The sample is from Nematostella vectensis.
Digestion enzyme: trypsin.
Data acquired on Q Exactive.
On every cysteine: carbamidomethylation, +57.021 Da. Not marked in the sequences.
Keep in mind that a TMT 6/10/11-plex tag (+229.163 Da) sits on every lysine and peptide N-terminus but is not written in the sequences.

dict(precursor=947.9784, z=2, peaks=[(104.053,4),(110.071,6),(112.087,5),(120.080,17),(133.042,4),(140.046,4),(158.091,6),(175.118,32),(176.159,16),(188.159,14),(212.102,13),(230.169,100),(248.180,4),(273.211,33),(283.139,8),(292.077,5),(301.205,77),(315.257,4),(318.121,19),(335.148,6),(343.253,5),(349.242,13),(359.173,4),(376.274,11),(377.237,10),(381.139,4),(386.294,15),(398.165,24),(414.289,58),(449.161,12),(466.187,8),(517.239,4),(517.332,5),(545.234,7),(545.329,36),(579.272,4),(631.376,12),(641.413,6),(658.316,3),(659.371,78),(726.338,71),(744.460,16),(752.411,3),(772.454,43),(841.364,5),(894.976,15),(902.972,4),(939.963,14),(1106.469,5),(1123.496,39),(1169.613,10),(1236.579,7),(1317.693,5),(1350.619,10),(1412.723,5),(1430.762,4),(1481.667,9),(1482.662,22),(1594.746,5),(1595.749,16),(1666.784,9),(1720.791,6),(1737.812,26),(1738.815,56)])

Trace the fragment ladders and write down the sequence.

Given a precursor m/z of 947.9784 and a charge of 2+, the neutral mass equals 1893.942 Da.

y series, read from the C-terminus, beginning at water plus a proton (19.018):
y1 175.118: +156.100 = R
y2 335.148: +160.030 = C(+57.02)
y3 466.187: +131.039 = M
y4 579.272: +113.085 = L/I
y5 726.338: +147.066 = F
y6 841.364: +115.026 = D
y 1123.496: +282.132 = a gap (residues unknown)
y 1236.579: +113.083 = L/I
y 1350.619: +114.040 = N
y 1481.667: +131.048 = M
y 1594.746: +113.079 = L/I
Going from the last y ion to the whole peptide (MH+): 300.20 = A with the terminal +229.16

b ladder, read from the N-terminal end, beginning with a proton (1.007):
b1 301.205: +300.198 = A with the terminal +229.16
b2 414.289: +113.084 = L/I
b3 545.329: +131.040 = M
b4 659.371: +114.042 = N
b5 772.454: +113.083 = L/I
b 1169.613: +397.159 = a gap (residues unknown)

So far the sequence reads ALMNL{282.132}DFLMCR, with masses in place of the unread parts. I and L are not distinguished.

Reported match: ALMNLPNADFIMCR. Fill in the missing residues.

282.132: PNA, 282.133 by calculation
Total: 1893.947 Da calculated, 1893.942 Da from the precursor.

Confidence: high, 99%
Fragment matches: imm M (104.053), imm R-17 (112.087), imm F (120.080), imm C(cam) (133.042), y1-17 (158.091), y1 (175.118), internal-PN (212.102), cleaved tag (230.169), a1 (273.211), internal-PNA (283.139), internal-MC (292.077), b1 (301.205), y2-17 (318.121), y2 (335.148), internal-LMN (359.173), a2 (386.294), internal-PNAD (398.165), b2 (414.289), y3-17 (449.161), y3 (466.187), a3 (517.332), internal-PNADF (545.234), b3 (545.329), y4 (579.272), a4 (631.376), internal-PNADFI (658.316), b4 (659.371), y5 (726.338), a5 (744.460), b5 (772.454), y6 (841.364), y9-17 (1106.469), y9 (1123.496), b9 (1169.613), y10 (1236.579), y11 (1350.619), y12 (1481.667), y13 (1594.746)